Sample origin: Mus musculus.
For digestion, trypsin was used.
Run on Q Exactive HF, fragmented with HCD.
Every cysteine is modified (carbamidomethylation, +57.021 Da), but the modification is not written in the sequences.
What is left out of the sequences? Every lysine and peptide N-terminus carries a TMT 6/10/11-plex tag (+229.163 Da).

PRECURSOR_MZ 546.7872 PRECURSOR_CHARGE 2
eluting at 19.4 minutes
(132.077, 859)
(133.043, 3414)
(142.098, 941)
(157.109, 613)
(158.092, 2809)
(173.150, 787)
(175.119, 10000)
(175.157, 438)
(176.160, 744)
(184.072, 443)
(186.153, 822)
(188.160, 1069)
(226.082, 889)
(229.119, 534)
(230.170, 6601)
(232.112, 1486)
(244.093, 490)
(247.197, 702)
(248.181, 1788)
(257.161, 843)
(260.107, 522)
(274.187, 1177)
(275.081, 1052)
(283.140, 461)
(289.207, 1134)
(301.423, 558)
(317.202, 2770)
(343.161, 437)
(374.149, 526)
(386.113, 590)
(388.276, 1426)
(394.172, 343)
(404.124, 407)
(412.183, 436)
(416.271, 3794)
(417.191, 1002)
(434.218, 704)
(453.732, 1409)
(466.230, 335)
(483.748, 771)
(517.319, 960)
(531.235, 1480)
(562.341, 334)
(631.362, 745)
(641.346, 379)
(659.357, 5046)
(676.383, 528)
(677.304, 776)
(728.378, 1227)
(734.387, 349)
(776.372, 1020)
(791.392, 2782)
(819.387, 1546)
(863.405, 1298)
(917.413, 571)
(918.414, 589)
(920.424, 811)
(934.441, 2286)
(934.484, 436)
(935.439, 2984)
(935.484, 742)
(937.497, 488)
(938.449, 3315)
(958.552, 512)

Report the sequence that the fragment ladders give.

Precursor m/z 546.7872, charge 2+, neutral mass 1091.560 Da.

y ions in order from the C-terminus, measured from water plus a proton (19.018):
y1 175.119: +156.101 = R
y2 274.187: +99.068 = V
y3 434.218: +160.031 = C(+57.02)
y5 677.304: +243.086 = a gap that could be D + Q, or E + N, or G + W
y6 776.372: +99.068 = V
Delta (MH+ - last y): 316.20 = S with the terminal +229.16

b series read N-terminus first; origin at a proton (1.007):
b1 317.202: +316.195 = S with the terminal +229.16
b2 416.271: +99.069 = V
b4 659.357: +243.086 = a gap that could be D + Q, or E + N, or G + W
b5 819.387: +160.030 = C(+57.02)
Beyond the last b ion, up to the whole peptide (MH+, less water): 255.17 = a gap that could be R + V

Reading, N- to C-terminus: SV[gap 243.086]CVR (unresolved stretches are given as masses).

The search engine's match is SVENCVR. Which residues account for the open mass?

243.086 Da is EN, whose residues add up to 243.086.
The peptide's calculated mass is 1091.560 Da.

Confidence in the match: 0.99
Identified fragments: 133.04 is immonium C(cam); 157.11 is y1-H2O; 158.09 is y1-NH3; 175.12 is y1; 226.08 is EN-H2O internal; 229.12 is VE internal; 230.17 is whole tag; 232.11 is CV-CO internal; 244.09 is EN internal; 257.16 is y2-NH3; 260.11 is CV internal; 274.19 is y2; 275.08 is NC internal; 289.21 is a1; 317.20 is b1; 343.16 is VEN internal; 374.15 is NCV internal; 386.11 is ENC-H2O internal; 388.28 is a2; 404.12 is ENC internal; 416.27 is b2; 417.19 is y3-NH3; 434.22 is y3; 517.32 is a3; 531.24 is y4-NH3; 631.36 is a4; 641.35 is b4-H2O; 659.36 is b4; 677.30 is y5; 776.37 is y6; 791.39 is a5; 819.39 is b5